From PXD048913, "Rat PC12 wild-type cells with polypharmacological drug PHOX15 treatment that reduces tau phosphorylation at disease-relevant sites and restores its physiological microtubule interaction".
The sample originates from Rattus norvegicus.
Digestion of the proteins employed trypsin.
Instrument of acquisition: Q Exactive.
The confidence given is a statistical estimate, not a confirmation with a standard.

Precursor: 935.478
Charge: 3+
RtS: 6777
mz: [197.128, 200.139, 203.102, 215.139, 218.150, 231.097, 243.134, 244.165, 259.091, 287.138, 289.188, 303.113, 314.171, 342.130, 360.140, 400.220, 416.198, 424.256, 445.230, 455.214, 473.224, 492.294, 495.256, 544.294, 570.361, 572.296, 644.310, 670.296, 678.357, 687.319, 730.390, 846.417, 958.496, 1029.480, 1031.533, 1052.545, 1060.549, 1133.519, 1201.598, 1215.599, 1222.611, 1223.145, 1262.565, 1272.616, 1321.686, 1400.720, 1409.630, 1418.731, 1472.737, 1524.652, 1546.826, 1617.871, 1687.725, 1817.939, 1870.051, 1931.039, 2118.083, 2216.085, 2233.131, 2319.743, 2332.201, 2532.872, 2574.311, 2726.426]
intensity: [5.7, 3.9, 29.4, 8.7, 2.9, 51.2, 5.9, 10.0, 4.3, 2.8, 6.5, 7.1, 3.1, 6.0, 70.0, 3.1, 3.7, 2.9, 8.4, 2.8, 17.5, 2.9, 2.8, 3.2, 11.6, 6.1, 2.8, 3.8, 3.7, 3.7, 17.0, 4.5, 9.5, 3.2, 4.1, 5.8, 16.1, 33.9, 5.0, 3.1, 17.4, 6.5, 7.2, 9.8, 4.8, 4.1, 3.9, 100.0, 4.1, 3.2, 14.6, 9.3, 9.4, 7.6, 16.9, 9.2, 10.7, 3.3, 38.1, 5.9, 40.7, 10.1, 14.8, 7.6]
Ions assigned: internal PV at 197.128; y2-H2O at 200.139; a2 at 203.102; internal TL at 215.139; y2 at 218.150; b2 at 231.097; internal EI at 243.134; internal EE at 259.091; y3 at 289.188; internal NGM at 303.113; internal IEA at 314.171; b3-H2O at 342.130; b3 at 360.140; internal EAAK at 400.220; internal NGMI at 416.198; internal PLAAA at 424.256; a4 at 445.230; b4-H2O at 455.214; b4 at 473.224; a5 at 544.294; y6 at 570.361; b5 at 572.296; y7 at 730.390; y9 at 958.496; y19 2+ at 1031.533; y11 at 1222.611; y23 2+ at 1223.145; y12 at 1321.686; y13-H2O at 1400.720; y13 at 1418.731; y14 at 1546.826; y15 at 1617.871; y17 at 1817.939; y18 at 1931.039; y21-NH3 at 2216.085; y21 at 2233.131; y22 at 2332.201; y24 at 2574.311
Putative peptide: TEEIVNGMIEAAKPVYTLDC[+57.0215]PLAAAK
Est. probability: 99%
Modifications: carbamidomethylation on C20; Intensity explained: 75%; Bond coverage: 17 of 25; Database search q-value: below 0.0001; Source protein: Alanine--tRNA ligase, cytoplasmic (Aars1, P50475); Observed mass: 2803.412 Da